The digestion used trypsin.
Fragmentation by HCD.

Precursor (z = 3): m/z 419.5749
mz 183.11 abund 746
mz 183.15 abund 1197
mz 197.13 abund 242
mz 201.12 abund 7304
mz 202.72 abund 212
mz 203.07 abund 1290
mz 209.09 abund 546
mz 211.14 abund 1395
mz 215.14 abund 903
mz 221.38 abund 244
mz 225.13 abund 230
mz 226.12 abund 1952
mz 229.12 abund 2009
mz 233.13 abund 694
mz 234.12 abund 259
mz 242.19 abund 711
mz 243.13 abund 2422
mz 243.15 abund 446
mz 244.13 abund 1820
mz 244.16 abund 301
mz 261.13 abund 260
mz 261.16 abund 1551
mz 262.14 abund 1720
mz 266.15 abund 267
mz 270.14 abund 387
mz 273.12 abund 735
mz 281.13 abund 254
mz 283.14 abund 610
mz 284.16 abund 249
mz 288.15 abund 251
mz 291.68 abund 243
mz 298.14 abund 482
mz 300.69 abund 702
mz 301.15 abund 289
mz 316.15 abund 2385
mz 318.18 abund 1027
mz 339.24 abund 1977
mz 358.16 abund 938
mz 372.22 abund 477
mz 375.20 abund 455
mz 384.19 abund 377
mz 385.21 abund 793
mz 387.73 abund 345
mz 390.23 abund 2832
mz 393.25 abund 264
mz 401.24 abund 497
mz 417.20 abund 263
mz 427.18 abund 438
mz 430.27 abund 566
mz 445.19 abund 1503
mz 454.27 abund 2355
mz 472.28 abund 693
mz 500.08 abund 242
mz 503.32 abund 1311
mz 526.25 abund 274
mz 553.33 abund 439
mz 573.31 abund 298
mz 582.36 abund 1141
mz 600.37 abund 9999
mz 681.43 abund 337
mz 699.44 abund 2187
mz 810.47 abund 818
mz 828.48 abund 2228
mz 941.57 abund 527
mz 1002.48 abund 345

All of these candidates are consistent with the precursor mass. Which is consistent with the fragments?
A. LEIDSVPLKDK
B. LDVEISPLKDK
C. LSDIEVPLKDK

C = LSDIEVPLKDK. b and y ions matched in the spectrum: 7 for A, 6 for B and 10 for C.

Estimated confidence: very strong
Annotation: 183.11 [b2-H2O]; 183.15 [internal PL-CO]; 197.13 [internal VP]; 201.12 [b2]; 203.07 [internal SD]; 211.14 [internal PL]; 215.14 [internal IE-CO]; 229.12 [internal DI]; 242.19 [internal LK]; 243.13 [internal IE]; 244.13 [y2-H2O]; 262.14 [y2]; 288.15 [a3]; 291.68 [y5-H2O 2+]; 298.14 [b3-H2O]; 300.69 [y5 2+]; 316.15 [b3]; 339.24 [internal PLK]; 358.16 [internal DIE]; 372.22 [y3-H2O]; 390.23 [y3]; 445.19 [internal SDIE]; 454.27 [internal PLKD]; 503.32 [y4]; 582.36 [y5-H2O]; 600.37 [y5]; 681.43 [y6-H2O]; 699.44 [y6]; 810.47 [y7-H2O]; 828.48 [y7]; 941.57 [y8]